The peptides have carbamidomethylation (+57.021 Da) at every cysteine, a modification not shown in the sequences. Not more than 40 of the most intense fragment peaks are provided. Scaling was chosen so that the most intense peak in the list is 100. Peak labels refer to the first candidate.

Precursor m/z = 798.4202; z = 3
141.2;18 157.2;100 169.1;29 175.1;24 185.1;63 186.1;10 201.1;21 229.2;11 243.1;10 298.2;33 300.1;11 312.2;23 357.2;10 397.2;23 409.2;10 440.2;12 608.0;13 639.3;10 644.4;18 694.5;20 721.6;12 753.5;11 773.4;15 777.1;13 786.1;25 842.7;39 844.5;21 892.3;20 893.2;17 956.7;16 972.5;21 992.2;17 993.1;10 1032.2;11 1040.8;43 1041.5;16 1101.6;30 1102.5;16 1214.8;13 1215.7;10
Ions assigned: 175.1 y1 +R; 312.2 y2 +H; 440.2 y3 +K; 644.4 y5 +GF; 773.4 y6 +E; 844.5 y7 +A; 972.5 y8 +Q; 1101.6 y9 +E; 608.0 y10++ +L; 721.6 y12++ +NL; 786.1 y13++ +E; 842.7 y14++ +L; 892.3 y15++ +V; 956.7 y16++ +E; 992.2 y17++ +A; 1040.8 y18++ +P; 185.1 b2 +AL; 1041.5 b19++; 777.1 y13-H2O++; 157.2 a2 or y1-H2O; 1102.5 y9 13C
Sequence: ALEPAEVLENLLEQAEGFKHR, firm
PTMs: none
Elemental formula: C106H169N29O34
Precursor mass error: +0.0 ppm
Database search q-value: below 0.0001
Source protein: Adenylosuccinate synthetase (purA, A0QQH7)
Protein's organism: Mycolicibacterium smegmatis
Observed mass: 2392.239 Da
Residues the ladder does not order: A1-L2, N10-L11, G17-F18

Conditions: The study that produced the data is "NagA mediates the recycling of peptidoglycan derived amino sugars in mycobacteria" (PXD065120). Sample species: Mycolicibacterium smegmatis. Conditions of this sample: material: whole cells; medium: Middlebrook 7H9; time: mid-exponential phase (OD600 0.8); genotype: wild type. Enzyme: trypsin. What were the spectra measured on? Orbitrap Fusion. Fragment masses are of low resolution, good to about 0.5 m/z.